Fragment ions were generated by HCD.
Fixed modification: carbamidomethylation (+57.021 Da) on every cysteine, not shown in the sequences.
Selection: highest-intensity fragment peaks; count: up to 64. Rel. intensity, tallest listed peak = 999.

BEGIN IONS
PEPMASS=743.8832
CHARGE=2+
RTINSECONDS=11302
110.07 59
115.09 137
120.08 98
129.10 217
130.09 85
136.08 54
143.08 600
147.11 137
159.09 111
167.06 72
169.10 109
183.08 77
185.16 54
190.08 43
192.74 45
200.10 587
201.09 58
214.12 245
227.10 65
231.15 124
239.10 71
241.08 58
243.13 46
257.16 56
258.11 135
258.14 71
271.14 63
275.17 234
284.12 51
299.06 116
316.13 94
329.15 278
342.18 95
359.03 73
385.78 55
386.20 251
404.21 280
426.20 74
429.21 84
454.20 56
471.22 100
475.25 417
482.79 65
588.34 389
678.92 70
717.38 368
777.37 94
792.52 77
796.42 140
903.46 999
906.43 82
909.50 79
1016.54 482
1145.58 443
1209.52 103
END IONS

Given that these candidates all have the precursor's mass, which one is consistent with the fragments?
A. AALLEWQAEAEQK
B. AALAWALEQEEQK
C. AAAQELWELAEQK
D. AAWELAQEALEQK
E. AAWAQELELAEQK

Answer: C (AAAQELWELAEQK). Matches among the b and y ions: 5 for A, 5 for B, 13 for C, 6 for D and 7 for E.

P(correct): 99%
Annotation: a_2 at 115.09 | y_1-H2O at 129.10 | y_1-NH3 at 130.09 | b_2 at 143.08 | y_1 at 147.11 | imm W at 159.09 | internal-AE-H2O at 183.08 | internal-AQ at 200.10 | internal-AE at 201.09 | b_3 at 214.12 | internal-EL at 243.13 | y_2-H2O at 257.16 | internal-QE at 258.11 | y_2-NH3 at 258.14 | internal-AAQ at 271.14 | y_2 at 275.17 | internal-WE at 316.13 | internal-AQE at 329.15 | b_4 at 342.18 | y_3-H2O at 386.20 | y_3 at 404.21 | internal-ELW at 429.21 | b_5-NH3 at 454.20 | b_5 at 471.22 | y_4 at 475.25 | y_5 at 588.34 | y_6 at 717.38 | y_7 at 903.46 | y_8 at 1016.54 | y_9 at 1145.58